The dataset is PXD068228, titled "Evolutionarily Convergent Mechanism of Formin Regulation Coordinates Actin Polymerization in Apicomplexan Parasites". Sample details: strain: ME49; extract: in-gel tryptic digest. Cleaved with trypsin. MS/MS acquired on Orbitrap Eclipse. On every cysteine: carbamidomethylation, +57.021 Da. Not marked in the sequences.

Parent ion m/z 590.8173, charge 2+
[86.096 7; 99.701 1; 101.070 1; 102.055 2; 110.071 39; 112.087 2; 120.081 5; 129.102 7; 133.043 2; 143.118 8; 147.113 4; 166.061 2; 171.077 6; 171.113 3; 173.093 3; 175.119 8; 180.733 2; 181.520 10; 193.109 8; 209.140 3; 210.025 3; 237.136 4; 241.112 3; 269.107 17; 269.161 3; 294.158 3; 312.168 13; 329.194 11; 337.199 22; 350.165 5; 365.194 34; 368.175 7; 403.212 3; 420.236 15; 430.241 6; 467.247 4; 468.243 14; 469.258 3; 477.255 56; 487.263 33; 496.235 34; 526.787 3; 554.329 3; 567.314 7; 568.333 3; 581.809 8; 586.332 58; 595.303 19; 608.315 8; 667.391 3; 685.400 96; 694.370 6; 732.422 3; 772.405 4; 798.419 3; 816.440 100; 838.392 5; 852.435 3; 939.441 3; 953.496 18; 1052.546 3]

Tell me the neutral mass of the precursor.
Multiplying (m/z − 1.00728) by 2 gives a neutral mass of 1179.620 Da.

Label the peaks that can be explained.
[(175.12, "y1"), (329.19, "y3"), (430.24, "y4"), (487.26, "y5"), (586.33, "y6"), (685.40, "y7"), (816.44, "y8"), (953.50, "y9"), (477.26, "y9^2"), (526.79, "y10^2"), (365.19, "b4"), (496.24, "b5"), (595.30, "b6"), (694.37, "b7"), (852.44, "b9"), (312.17, "y3-NH3"), (667.39, "y7-H2O"), (468.24, "y9-H2O^2"), (101.07, "a2"), (337.20, "a4"), (581.81, "precursor-H2O^2"), (209.14, "int. VH-CO"), (237.14, "int. VH"), (241.11, "int. HM-CO"), (269.11, "int. HM"), (294.16, "int. GVH"), (368.18, "int. VHM"), (467.25, "int. VHMV"), (110.07, "immonium H"), (112.09, "immonium R-NH3")]

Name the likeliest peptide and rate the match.
AGVHMVVGTPGR
Confidence in the match: 0.99
Other possibilities: none

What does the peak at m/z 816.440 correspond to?
Peak m/z 816.440 -> y8: the last 8 residues (MVVGTPGR), charge 1+.

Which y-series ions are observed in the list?
y1, y3, y4, y5, y6, y7, y8, y9 and y10.